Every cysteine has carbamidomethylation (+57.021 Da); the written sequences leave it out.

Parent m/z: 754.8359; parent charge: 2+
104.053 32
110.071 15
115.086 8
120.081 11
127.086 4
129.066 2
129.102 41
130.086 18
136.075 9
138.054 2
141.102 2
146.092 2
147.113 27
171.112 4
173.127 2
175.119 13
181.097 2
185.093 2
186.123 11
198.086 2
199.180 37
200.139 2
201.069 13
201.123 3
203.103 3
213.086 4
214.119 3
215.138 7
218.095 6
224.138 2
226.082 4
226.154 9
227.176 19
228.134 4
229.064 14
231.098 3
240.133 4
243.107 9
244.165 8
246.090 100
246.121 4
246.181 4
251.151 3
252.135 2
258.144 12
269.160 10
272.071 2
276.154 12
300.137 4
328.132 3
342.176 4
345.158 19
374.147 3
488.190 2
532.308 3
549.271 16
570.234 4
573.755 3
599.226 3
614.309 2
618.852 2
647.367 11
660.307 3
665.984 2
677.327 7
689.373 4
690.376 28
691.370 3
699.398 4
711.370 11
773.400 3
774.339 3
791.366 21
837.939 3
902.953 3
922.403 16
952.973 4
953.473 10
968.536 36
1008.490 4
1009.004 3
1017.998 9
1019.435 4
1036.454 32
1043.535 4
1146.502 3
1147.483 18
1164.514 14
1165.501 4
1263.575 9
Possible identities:
#1 MNVQNMNQCIEK | high
PTMs: only the fixed ones
Theoretical neutral mass: 1507.6582 Da
Mass error: -0.6 ppm
Intensity explained: 55%
Cleavages seen: 9 of 11
Measured neutral mass: 1507.657 Da
Order not shown by the fragments: M1-N2, C9-I10
Peaks accounted for:
ion	m/z
M immonium	104.05
y1-18	129.10
y1-17	130.09
y1	147.11
int(NV-28)	186.12
int(VQ-28)	200.14
int(NV)	214.12
a2	218.10
int(VQ)	228.13
b2-17	229.06
int(QN)	243.11
b2	246.09
y2-18	258.14
y2	276.15
b3-17	328.13
int(NVQ)	342.18
b3	345.16
int(QNM)	374.15
int(QNMN)	488.19
y4	549.27
b5-17	570.23
y9-18(2+)	573.76
y5-17	660.31
y5	677.33
y6-17	774.34
y6	791.37
y7	922.40
y8-17	1019.44
y8	1036.45
y9-18	1146.50
y9-17	1147.48
y9	1164.51
y10	1263.58

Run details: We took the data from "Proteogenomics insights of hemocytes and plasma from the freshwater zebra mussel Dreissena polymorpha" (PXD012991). The sample material stems from Dreissena polymorpha. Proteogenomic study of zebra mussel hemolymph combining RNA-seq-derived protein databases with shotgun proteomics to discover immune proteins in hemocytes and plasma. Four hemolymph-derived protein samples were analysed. The peptides result from digestion with trypsin. Instrument of acquisition: Q Exactive.